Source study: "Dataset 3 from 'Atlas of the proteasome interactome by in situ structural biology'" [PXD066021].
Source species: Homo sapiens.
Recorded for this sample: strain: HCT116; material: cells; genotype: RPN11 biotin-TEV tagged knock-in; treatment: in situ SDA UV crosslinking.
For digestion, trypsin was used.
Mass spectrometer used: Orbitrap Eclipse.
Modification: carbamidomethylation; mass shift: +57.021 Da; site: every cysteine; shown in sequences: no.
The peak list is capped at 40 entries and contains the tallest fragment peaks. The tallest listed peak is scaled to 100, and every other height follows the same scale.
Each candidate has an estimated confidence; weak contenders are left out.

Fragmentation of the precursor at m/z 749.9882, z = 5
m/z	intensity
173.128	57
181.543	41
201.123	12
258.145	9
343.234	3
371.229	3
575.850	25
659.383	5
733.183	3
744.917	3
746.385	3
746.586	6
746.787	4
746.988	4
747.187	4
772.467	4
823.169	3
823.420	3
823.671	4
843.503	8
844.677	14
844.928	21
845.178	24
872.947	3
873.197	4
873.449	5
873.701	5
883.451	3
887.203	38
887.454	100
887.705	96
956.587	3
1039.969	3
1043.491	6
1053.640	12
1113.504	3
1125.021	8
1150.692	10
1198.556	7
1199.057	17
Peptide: SLGLSDEEIVKFSEAEHWLDYFPPLAIQDLKR (0.90)
Mods: none
Matched intensity: 29%
Bond coverage: 9 of 31
Protein match: Leucine--tRNA ligase, cytoplasmic (LARS1, Q9P2J5)
Organism: Homo sapiens
Residues the ladder does not order: S1-L2, S5-F22, Q28-R32
Peak identities: 173.13 = a2; 575.85 = y10^2+; 201.12 = b2; 1053.64 = y9; 1150.69 = y10; 258.15 = b3; 843.50 = y7; 746.59 = prec-NH3^5+; 659.38 = y5; 746.79 = prec-NH3^5+ M+1; 772.47 = y6; 747.19 = prec-NH3^5+ M+3; 746.99 = prec-NH3^5+ M+2; 956.59 = y8; 343.23 = a4; 371.23 = b4; 746.39 = prec-H2O^5+